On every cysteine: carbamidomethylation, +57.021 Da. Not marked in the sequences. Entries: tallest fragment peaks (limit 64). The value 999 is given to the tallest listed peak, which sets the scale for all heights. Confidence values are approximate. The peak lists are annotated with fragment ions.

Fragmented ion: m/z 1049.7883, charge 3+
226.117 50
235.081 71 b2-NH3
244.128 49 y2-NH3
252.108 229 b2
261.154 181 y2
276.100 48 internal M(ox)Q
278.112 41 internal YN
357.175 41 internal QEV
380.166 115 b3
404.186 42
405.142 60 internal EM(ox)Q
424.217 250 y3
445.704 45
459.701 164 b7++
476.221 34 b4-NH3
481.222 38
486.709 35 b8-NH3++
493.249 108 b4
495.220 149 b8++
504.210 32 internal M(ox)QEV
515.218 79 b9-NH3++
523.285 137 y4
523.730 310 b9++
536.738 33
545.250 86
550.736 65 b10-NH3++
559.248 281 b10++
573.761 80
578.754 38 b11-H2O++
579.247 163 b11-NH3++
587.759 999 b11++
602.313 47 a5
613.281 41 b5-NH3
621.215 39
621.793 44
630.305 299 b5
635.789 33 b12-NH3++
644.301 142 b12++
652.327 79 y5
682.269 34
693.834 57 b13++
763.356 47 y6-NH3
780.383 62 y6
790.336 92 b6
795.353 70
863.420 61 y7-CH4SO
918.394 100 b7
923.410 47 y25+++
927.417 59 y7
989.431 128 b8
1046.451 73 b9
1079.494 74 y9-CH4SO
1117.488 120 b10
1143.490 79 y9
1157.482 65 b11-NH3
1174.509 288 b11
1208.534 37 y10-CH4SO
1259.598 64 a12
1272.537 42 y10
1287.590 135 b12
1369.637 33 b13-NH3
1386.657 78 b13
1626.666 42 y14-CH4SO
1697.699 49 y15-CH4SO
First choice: NHQLHCQAGAGIVASSDEESEM(ox)QEVYNK 99%
Molecular formula: C128H199N39O50S2
Mass error: -7.6 ppm
Share of listed intensity explained: 92%
Cleavages seen: 20 of 27
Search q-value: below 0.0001
Species: Flavobacterium johnsoniae
Precursor neutral mass: 3146.343 Da
Order not shown by the fragments: N1-H2, A14-E18, S20-E21, N27-K28

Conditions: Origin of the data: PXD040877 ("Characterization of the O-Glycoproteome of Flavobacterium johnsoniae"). The specimen is from Flavobacterium johnsoniae UW101. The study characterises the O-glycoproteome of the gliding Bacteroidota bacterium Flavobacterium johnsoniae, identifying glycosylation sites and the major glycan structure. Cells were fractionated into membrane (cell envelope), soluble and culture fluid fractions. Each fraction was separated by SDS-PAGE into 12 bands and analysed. Recorded for this sample: strain: UW101; material: soluble fraction; extract: SDS-PAGE gel bands, trypsin digest. Proteolysis was carried out with trypsin. Measurements were performed with Orbitrap Fusion Lumos as the instrument.